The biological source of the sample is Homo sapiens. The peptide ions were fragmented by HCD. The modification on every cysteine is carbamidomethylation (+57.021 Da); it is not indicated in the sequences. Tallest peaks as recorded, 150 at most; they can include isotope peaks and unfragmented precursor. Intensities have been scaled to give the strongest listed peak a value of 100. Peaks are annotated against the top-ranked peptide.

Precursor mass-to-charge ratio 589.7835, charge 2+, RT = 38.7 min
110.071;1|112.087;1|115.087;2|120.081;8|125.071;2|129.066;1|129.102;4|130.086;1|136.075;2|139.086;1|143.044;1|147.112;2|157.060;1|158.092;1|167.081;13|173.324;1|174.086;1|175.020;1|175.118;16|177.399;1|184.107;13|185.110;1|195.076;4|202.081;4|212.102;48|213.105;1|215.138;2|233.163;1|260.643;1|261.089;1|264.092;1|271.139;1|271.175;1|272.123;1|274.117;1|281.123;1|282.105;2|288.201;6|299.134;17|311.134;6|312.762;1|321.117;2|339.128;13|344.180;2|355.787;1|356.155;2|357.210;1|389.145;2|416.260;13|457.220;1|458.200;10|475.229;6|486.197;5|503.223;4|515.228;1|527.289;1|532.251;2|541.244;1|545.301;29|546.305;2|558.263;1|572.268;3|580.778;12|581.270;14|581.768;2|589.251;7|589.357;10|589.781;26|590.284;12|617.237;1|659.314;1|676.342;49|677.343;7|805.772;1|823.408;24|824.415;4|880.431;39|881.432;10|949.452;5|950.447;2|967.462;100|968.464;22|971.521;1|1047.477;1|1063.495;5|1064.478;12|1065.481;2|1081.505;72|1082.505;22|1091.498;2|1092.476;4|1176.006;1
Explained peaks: [(175.118, "y1 +R"), (288.201, "y2 +L"), (416.260, "y3 +Q"), (545.301, "y4 +E"), (676.342, "y5 +M"), (823.408, "y6 +F"), (880.431, "y7 +G"), (967.462, "y8 +S"), (1081.505, "y9 +N"), (212.102, "b2 +PN"), (299.134, "b3 +S"), (356.155, "b4 +G"), (503.223, "b5 +F"), (158.092, "y1-NH3"), (271.175, "y2-NH3"), (527.289, "y4-H2O"), (659.314, "y5-NH3"), (949.452, "y8-H2O"), (475.229, "y8-H2O^2"), (1063.495, "y9-H2O"), (1064.478, "y9-NH3"), (532.251, "y9-H2O^2"), (195.076, "b2-NH3"), (281.123, "b3-H2O"), (282.105, "b3-NH3"), (339.128, "b4-NH3"), (486.197, "b5-NH3"), (617.237, "b6-NH3"), (184.107, "a2"), (271.139, "a3"), (580.778, "p-H2O^2"), (581.270, "p-NH3^2"), (589.781, "p^2"), (174.086, "int NS-CO"), (202.081, "int NS"), (261.089, "int ME"), (389.145, "int MEQ"), (112.087, "Imm-R-NH3"), (120.081, "Imm-F"), (185.110, "a2 isotope"), (213.105, "b2 isotope"), (546.305, "y4 isotope"), (581.768, "p-NH3^2 isotope"), (590.284, "p^2 isotope"), (677.343, "y5 isotope"), (824.415, "y6 isotope"), (881.432, "y7 isotope"), (950.447, "y8-H2O isotope"), (968.464, "y8 isotope"), (1065.481, "y9-NH3 isotope"), (1082.505, "y9 isotope")]
Peptide candidates: {"PNSGFMEQLR": 0.99}
Elemental formula: C50H79N15O16S
Precursor error: -2.2 ppm
Intensity explained: 87%
Backbone bonds with an ion: 9 of 9
Protein match: Dual specificity protein phosphatase 19 (DUSP19, Q8WTR2)
Protein positions: 189-198
Protein's organism: Homo sapiens